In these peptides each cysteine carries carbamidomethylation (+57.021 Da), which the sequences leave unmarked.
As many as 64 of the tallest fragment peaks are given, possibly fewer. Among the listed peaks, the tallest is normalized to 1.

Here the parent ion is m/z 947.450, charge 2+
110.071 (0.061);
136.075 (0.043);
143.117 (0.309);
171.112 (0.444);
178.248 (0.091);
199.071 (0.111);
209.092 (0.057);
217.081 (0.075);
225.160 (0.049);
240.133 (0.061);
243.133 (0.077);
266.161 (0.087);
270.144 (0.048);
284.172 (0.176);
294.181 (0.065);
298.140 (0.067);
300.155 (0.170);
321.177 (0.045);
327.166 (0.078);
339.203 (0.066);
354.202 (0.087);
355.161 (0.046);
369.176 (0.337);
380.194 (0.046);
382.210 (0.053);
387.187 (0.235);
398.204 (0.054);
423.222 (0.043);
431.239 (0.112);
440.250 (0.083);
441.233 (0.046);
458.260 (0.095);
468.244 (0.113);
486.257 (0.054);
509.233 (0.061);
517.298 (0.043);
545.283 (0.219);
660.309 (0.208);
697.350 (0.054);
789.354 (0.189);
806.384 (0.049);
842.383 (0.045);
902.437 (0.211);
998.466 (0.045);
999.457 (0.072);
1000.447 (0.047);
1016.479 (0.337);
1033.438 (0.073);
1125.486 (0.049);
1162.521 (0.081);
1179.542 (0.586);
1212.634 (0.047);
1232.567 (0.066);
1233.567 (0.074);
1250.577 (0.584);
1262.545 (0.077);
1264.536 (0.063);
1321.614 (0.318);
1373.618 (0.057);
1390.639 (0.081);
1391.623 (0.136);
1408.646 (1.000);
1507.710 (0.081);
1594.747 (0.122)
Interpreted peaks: [(284.17, "y_2 +HK"), (431.24, "y_3 +F"), (545.28, "y_4 +N"), (660.31, "y_5 +D"), (789.35, "y_6 +E"), (902.44, "y_7 +L"), (1016.48, "y_8 +N"), (1179.54, "y_9 +Y"), (1250.58, "y_10 +A"), (1321.61, "y_11 +A"), (1408.65, "y_12 +S"), (1507.71, "y_13 +V"), (1594.75, "y_14 +S"), (171.11, "b_2 +GL"), (300.16, "b_3 +E"), (387.19, "b_4 +S"), (486.26, "b_5 +V"), (266.16, "y_2-H2O"), (998.47, "y_8-H2O"), (999.46, "y_8-NH3"), (1162.52, "y_9-NH3"), (1232.57, "y_10-H2O"), (1390.64, "y_12-H2O"), (1391.62, "y_12-NH3"), (369.18, "b_4-H2O"), (468.24, "b_5-H2O"), (697.35, "b_8-H2O"), (143.12, "a_2"), (458.26, "a_5"), (199.07, "int(ES-H2O)"), (217.08, "int(ES)"), (243.13, "int(LE)"), (110.07, "H immonium"), (136.08, "Y immonium"), (1233.57, "y_10-H2O 13C")]
Putative peptide: GLESVSAAYNLEDNFHK
P(correct): 0.99
Formula: C83H124N22O29; Share of listed intensity explained: 80%; Bonds covered: 14 of 16; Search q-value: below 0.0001; Taxon: Prevotella intermedia; Residues whose order the peaks leave open: G1-L2, H16-K17

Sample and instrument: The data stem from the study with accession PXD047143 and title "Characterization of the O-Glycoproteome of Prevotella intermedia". Origin (species): Prevotella intermedia ATCC 25611 = DSM 20706. Digestion of the proteins employed trypsin. Instrument of acquisition: Orbitrap Fusion Lumos.